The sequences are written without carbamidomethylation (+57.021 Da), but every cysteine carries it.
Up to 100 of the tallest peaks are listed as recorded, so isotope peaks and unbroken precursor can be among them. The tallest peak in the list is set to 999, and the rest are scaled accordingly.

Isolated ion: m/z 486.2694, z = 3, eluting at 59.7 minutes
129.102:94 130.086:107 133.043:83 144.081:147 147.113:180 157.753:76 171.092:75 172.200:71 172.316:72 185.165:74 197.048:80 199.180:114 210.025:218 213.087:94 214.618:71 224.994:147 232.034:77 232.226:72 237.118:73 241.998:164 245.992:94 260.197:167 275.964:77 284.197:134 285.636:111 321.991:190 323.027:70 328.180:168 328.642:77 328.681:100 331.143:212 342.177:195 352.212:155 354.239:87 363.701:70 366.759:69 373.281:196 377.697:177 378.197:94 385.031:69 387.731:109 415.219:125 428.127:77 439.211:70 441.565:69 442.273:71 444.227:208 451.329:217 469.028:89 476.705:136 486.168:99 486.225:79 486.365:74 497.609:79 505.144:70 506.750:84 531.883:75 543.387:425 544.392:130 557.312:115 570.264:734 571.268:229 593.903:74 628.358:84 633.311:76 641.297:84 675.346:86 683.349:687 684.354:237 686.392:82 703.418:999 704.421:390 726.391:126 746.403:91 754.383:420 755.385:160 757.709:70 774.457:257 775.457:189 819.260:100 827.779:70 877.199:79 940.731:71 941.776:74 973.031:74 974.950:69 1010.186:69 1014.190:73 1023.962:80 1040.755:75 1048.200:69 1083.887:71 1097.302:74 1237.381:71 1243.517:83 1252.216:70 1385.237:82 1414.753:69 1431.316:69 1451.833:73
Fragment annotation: 147.113 is y1, 260.197 is y2, 373.281 is y3, 543.387 is y5, 703.418 is y6, 352.212 is y6^2, 774.457 is y7, 387.731 is y7^2, 628.358 is y11^2, 570.264 is b5, 285.636 is b5^2, 683.349 is b6, 342.177 is b6^2, 754.383 is b7, 377.697 is b7^2, 129.102 is y1-18, 130.086 is y1-17, 686.392 is y6-17, 726.391 is a7, 213.087 is PD internal, 284.197 is GIL internal, 331.143 is CGI internal, 444.227 is CGIL internal, 133.043 is immonium C(cam), 378.197 is b7^2 iso1, 544.392 is y5 iso1, 571.268 is b5 iso1, 684.354 is b6 iso1, 704.421 is y6 iso1, 755.385 is b7 iso1, 775.457 is y7 iso1
Suggested sequence: SNRPDLACGILIK, 99%
Modifications: only the fixed ones; Formula: C62H109N19O19S; Explained intensity: 55%; Backbone bonds with an ion: 8 of 12; Source protein: Probable nicotinate-nucleotide pyrophosphorylase [carboxylating] (nadC, A0A916KN84); Position in protein: 152-164; Measured neutral mass: 1455.786 Da

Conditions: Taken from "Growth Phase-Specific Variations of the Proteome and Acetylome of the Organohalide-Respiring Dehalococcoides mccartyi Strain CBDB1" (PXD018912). The sample was sourced from Dehalococcoides mccartyi CBDB1. Recorded for this sample: strain: CBDB1; material: cells; medium: carbonate-buffered synthetic medium with acetate, hydrogen and 1,2,3-trichlorobenzene. Proteolytic enzyme: trypsin.